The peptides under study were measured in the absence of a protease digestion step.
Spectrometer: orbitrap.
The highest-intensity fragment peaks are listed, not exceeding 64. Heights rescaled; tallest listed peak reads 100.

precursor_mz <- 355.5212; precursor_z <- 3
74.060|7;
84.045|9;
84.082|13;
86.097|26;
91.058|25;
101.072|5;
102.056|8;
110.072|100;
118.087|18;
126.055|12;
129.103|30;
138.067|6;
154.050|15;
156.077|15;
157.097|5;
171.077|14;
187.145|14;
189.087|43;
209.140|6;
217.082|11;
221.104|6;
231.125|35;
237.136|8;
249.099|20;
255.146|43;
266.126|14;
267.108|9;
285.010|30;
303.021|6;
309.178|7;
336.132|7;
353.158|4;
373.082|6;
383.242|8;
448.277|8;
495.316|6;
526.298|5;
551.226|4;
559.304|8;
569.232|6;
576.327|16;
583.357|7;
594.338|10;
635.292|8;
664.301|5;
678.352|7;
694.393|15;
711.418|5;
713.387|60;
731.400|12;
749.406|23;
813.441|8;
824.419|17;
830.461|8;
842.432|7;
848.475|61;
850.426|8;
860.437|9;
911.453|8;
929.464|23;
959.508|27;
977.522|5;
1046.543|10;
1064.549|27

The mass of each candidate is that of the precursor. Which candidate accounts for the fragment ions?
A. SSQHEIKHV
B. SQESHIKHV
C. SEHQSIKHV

C, i.e. SEHQSIKHV. The b and y ions that match come to 5 for A, 5 for B and 9 for C.

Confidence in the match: 0.99
What each peak is:
ion	m/z
immonium E-H2O	84.045
immonium K-NH3	84.082
immonium L/I	86.097
immonium Q	101.072
immonium E	102.056
immonium H	110.072
y1	118.087
a2	189.087
b2	217.082
y2-H2O	237.136
int(EH-H2O)	249.099
y2	255.146
int(HQ)	266.126
int(EH)	267.108
b3-H2O	336.132
int(HQS)	353.158
y3	383.242
b5-H2O	551.226
b5	569.232
y5	583.357
b6-H2O	664.301
y6-NH3	694.393
y6	711.418
y7-H2O	830.461
y7	848.475
b8-H2O	929.464
y8-H2O	959.508
y8	977.522
parent	1064.549